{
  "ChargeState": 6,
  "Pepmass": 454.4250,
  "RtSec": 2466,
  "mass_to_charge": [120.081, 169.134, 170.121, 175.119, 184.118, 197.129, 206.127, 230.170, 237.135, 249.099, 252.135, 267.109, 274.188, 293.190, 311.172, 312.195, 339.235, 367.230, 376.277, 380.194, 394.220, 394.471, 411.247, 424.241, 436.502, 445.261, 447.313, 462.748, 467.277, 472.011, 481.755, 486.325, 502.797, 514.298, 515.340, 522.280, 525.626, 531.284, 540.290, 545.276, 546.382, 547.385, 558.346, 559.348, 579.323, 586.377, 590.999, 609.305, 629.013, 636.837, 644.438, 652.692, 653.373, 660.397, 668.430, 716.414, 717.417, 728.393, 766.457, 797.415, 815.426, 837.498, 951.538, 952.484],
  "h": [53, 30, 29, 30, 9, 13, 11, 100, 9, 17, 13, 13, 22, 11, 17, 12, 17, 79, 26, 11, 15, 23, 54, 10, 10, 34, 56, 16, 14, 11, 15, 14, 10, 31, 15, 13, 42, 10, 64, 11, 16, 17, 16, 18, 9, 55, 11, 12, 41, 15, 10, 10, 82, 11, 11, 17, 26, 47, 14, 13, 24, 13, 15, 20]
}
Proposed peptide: [+229.1629]-HFVDSHHQK[+229.1629]PVNAIIEHVR - 99%
PTMs: a TMT 6/10/11-plex tag on the N-terminus and a TMT 6/10/11-plex tag on K9
Calculated mass: 2720.5029 Da
Share of listed intensity explained: 65%
Backbone bonds with an ion: 16 of 18
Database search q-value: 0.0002
Order not shown by the fragments: V3-D4, P10-V11
Identified fragments:
  120.081 immonium F
  169.134 internal-PV-CO
  175.119 y1
  184.118 b1++
  197.129 internal-PV
  206.127 y3++
  230.170 whole tag
  237.135 internal-HV
  249.099 internal-EH-H2O
  267.109 internal-EH
  274.188 y2
  311.172 internal-PVN
  339.235 a1
  367.230 b1
  380.194 internal-IEH
  394.220 y3-NH3
  411.247 y3
  486.325 internal-QK[+229.1629]
  514.298 b2
  522.280 y4-H2O
  525.626 b9+++
  540.290 y4
  545.276 b7++
  590.999 b11+++
  609.305 b8++
  629.013 b12+++
  652.692 b13+++
  653.373 y5
  668.430 internal-K[+229.1629]PVN
  728.393 b4
  766.457 y6
  797.415 b5-H2O
  815.426 b5
  837.498 y7
  951.538 y8
  952.484 b6
Likely co-fragmented peptide: [+229.1629]-GSAITGPVAK[+229.1629]/3 at m/z 453.62, with y1 376.277, b3 445.261, y2 447.313, y3 546.382, b4 558.346, b6 716.414

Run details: organism=Cricetulus griseus. Conditions of this sample: tmt channels: CHO-K1-IgG cells, CHL-YN-IgG cells, lung tissue (triplicates); fraction: 12. The protein sample was treated with trypsin for digestion. Tandem mass spectra were obtained on Orbitrap Fusion Lumos by means of HCD fragmentation.